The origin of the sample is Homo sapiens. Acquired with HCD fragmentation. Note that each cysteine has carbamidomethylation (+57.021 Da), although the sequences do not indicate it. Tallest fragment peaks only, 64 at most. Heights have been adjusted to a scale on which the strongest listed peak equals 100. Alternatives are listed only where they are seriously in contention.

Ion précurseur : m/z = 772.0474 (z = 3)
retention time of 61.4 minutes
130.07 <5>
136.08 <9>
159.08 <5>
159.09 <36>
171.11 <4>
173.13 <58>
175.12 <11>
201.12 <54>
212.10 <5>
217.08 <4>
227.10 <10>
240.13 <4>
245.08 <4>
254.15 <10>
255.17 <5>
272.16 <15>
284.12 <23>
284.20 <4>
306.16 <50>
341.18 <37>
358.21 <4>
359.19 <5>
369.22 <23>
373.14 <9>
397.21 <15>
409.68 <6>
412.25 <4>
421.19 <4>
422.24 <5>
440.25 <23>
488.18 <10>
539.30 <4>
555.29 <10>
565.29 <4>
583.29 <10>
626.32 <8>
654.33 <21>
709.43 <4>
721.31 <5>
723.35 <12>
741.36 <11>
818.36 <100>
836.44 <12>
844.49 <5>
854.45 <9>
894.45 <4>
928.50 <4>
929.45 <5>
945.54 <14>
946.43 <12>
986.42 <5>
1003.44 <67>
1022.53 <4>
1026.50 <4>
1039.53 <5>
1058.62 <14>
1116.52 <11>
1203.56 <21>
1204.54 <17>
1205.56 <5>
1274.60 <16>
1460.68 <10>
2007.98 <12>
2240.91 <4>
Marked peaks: y1 +R (175.12), y2 +M (306.16), y3 +D (421.19), y5 +NW (721.31), y6 +P (818.36), y6^2 (409.68), y7 +Q (946.43), y8 +G (1003.44), y9 +L (1116.52), y10 +S (1203.56), y11 +A (1274.60), y12 +W (1460.68), b2 +SL (201.12), b3 +A (272.16), b4 +S (359.19), b9 (854.45), y8-NH3 (986.42), b3-H2O (254.15), b4-H2O (341.18), b5-H2O (440.25), b10-H2O (1022.53), a2 (173.13), internal AS (159.08), internal GL (171.11), internal PN (212.10), internal PE (227.10), internal PEG (284.12), internal PEGL (397.21), internal PEGLW (583.29), Imm-W (159.09)
ID: SLASVPEGLWASLGQPNWDMR [99%]
Mods: none | Molecular formula: C103H156N28O31S | Protein: Leucine-rich alpha-2-glycoprotein (LRG1, P02750) | Measured neutral mass: 2313.120 Da | Order taken from the database: S1-L2, V5-L9, N17-W18